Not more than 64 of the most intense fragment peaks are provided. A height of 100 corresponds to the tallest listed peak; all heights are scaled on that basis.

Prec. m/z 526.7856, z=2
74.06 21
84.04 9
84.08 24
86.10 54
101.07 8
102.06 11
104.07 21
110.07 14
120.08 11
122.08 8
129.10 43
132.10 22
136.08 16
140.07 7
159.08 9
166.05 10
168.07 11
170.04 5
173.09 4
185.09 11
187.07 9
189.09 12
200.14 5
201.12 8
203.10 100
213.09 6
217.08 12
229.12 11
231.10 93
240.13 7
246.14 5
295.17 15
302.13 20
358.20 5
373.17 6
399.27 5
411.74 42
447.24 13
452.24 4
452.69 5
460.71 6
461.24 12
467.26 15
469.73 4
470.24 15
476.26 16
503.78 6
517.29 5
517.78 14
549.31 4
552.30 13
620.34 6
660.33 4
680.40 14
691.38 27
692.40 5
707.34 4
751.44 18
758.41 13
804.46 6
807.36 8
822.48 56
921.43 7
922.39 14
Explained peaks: 132.10 is y1; 295.17 is y2; 552.30 is y4; 680.40 is y5; 751.44 is y6; 822.48 is y7; 411.74 is y7++; 476.26 is y8++; 231.10 is b2; 302.13 is b3; 373.17 is b4; 758.41 is b7; 461.24 is b8++; 804.46 is y7-H2O; 467.26 is y8-H2O++; 213.09 is b2-H2O; 74.06 is a1; 203.10 is a2; 517.78 is precursor-H2O++; 200.14 is internal AK; 399.27 is internal AAKK; 84.04 is E-H2O immonium; 84.08 is K-NH3 immonium; 86.10 is L/I immonium; 102.06 is E immonium; 136.08 is Y immonium
Ranking:
1) TEAAKKEYL [confident]
Mods: none
Monoisotopic mass: 1051.5550 Da
Precursor mass error: +1.6 ppm
Share of listed intensity explained: 63%
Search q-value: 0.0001
Precursor neutral mass: 1051.557 Da
Residues the ladder does not order: K6-E7

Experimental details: The sample was obtained from Homo sapiens. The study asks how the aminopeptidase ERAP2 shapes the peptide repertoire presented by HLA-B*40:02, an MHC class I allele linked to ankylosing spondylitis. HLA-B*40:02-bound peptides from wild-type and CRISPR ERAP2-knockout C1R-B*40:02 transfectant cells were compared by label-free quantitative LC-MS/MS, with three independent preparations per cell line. Conditions of this sample: strain: HMy2.C1R transfected with HLA-B*40:02; material: B lymphoblastoid cells; extract: HLA class I-bound peptides (W6/32 immunoaffinity, acid elution). Which protease was used? None; the peptides were measured undigested. The measurements used Q Exactive as the mass spectrometer and HCD for fragmentation.